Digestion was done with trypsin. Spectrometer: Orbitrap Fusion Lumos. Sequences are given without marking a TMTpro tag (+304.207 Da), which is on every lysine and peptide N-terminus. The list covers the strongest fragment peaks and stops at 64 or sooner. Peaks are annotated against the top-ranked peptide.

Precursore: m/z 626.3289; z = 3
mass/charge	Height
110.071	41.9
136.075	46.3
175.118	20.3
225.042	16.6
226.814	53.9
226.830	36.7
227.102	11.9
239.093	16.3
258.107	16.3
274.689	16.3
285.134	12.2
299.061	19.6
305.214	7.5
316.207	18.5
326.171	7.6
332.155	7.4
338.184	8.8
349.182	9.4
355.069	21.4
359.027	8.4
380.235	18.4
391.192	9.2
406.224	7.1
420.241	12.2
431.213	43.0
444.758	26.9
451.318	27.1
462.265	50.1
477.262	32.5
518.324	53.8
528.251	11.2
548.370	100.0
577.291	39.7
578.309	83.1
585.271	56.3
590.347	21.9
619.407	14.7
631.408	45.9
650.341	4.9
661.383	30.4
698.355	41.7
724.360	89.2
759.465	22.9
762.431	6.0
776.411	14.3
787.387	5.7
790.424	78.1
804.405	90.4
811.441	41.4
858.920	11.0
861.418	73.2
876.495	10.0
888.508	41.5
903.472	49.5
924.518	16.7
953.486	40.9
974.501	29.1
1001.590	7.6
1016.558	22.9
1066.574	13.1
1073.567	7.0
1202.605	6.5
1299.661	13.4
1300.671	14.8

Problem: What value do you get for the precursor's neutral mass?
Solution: Using (m/z − 1.00728) × 3, the mass is 1875.965 Da.

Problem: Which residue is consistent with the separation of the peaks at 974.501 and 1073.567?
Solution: Peak-to-peak difference 99.066; matches valine (V), residue mass 99.068.

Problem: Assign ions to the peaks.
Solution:
  175.118 y1 +R
  349.182 y3 +SS
  462.265 y4 +I
  577.291 y5 +D
  724.360 y6 +F
  861.418 y7 +H
  431.213 y7^2
  974.501 y8 +L
  1073.567 y9 +V
  1202.605 y10 +E
  1299.661 y11 +P
  650.341 y11^2
  477.262 b2 +GD
  578.309 b3 +T
  804.405 b5 +PE
  903.472 b6 +V
  1016.558 b7 +L
  1300.671 b9 +HF
  332.155 y3-17
  776.411 a5
  326.171 internal-PEV
  110.071 H immonium
  305.214 intact tag

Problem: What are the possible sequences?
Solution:
#1 GDTPEVLHFDISSR 98%

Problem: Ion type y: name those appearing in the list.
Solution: y1, y3, y4, y5, y6, y7, y8, y9, y10 and y11.

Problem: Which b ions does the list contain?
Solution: b2, b3, b5, b6, b7 and b9.